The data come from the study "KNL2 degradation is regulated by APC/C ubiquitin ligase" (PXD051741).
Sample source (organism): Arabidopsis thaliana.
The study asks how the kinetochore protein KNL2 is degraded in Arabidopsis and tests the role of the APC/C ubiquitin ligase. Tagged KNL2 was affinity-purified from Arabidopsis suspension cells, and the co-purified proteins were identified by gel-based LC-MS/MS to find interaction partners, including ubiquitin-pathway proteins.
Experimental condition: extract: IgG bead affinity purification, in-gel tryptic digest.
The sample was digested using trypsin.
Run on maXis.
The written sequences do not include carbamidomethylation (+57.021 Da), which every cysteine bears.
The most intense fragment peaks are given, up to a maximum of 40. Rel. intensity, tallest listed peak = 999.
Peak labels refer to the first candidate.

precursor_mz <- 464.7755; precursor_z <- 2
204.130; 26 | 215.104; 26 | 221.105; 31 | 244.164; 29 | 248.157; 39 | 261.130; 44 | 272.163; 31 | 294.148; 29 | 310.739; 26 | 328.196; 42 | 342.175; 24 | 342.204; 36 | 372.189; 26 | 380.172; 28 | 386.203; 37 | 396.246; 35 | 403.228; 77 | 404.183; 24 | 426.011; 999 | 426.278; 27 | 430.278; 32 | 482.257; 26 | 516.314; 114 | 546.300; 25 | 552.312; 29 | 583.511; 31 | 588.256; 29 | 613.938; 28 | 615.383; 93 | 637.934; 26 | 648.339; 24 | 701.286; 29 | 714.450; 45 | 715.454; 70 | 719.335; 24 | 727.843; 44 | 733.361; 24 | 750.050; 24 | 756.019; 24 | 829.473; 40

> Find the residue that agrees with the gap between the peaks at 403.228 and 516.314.
Delta = 113.086; match: leucine or isoleucine (L/I) (residue mass 113.084).

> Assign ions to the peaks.
403.228 (y3 +LDR); 516.314 (y4 +L); 615.383 (y5 +V); 714.450 (y6 +V); 829.473 (y7 +D); 215.104 (b2 +VD); 386.203 (y3-NH3)

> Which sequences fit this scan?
{"VDVVLLDR": "99%"}

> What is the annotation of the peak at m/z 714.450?
m/z 714.450 is labelled y6, which refers to the last 6 residues (VVLLDR), charge 1+.

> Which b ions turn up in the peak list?
b2.